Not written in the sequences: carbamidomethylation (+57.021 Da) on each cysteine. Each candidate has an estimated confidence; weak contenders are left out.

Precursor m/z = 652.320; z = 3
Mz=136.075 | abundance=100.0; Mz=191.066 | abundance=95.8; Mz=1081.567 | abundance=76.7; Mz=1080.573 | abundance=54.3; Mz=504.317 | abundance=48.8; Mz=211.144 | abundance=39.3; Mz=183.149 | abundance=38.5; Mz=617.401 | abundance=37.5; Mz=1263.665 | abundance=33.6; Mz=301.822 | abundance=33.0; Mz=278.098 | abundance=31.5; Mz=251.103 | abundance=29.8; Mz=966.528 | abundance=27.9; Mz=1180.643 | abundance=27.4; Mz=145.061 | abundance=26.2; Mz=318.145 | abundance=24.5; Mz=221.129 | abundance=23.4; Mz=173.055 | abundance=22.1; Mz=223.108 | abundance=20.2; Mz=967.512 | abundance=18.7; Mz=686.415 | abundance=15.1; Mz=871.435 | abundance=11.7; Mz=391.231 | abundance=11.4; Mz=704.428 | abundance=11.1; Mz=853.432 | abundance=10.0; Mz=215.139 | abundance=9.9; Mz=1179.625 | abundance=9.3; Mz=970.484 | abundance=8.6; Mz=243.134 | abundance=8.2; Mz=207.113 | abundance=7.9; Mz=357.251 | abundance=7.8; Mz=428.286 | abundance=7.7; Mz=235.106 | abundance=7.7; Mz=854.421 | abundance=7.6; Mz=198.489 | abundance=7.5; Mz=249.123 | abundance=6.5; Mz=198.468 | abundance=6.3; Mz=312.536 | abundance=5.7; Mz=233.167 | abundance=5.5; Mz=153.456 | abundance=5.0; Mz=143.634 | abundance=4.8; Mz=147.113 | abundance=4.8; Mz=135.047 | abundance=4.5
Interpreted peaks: 191.066 y2, 278.098 y3, 211.144 b2, 504.317 b5, 617.401 b6, 704.428 b7, 966.528 b9, 1080.573 b10, 173.055 y2-H2O, 1263.665 b12-NH3, 183.149 a2, 145.061 SG internal, 207.113 SF-CO internal, 221.129 TF-CO internal, 223.108 SY-CO internal, 235.106 SF internal, 249.123 TF internal, 251.103 SY internal, 391.231 PPPV internal, 136.075 imm(Y)
Possible sequences:
- LPPPVLSFDNVTFSYSGD (0.99)
Formula: C91H131N19O29 | Calculated mass: 1953.9360 Da | Observed mass: 1953.938 Da | Residues the ladder does not order: L1-P2, P3-V5, F8-D9, V11-Y15, G17-D18

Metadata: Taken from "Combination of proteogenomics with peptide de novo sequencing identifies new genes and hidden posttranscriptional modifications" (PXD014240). The sample under study is from Sordaria macrospora. The protein sample was treated with trypsin for digestion.